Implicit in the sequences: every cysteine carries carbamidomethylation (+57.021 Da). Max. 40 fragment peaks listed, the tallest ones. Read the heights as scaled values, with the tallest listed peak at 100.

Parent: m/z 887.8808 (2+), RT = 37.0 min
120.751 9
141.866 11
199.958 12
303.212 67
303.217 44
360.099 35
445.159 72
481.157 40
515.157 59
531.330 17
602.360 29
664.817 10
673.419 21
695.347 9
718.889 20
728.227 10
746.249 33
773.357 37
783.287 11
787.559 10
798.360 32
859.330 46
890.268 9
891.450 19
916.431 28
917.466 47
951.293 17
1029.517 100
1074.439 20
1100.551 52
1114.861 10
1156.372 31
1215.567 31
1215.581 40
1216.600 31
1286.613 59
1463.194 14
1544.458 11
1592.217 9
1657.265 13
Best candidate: DDEEADAIY(+79.97)AALDKR (confidence 99%)
Modifications: phosphorylation on Y9; Elemental formula: C71H112N19O32P; Precursor mass error: +0.7 ppm; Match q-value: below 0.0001; Source protein: Pre-mRNA-processing factor 6 (PRPF6, O94906); Residues: 97-111; Protein's organism: Homo sapiens; Neutral mass: 1773.747 Da; Order taken from the database: D1-E3, Y9-A10, L12-D13, K14-R15
Matched peaks: y2+ at 303.212; y4+ at 531.330; y5+ at 602.360; y7+ at 916.431; y8+ at 1029.517; y9+ at 1100.551; y10+ at 1215.581; y11+ at 1286.613; b3+ at 360.099; b7+ at 746.249; b8+ at 859.330; b7-H2O+ at 728.227; DEEA internal at 445.159

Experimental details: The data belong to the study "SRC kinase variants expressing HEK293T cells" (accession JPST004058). In terms of species, the sample is from Homo sapiens. The sample: strain: HEK293T; material: cell lysate; extract: TiO2 phosphopeptide enrichment. Enzyme: trypsin.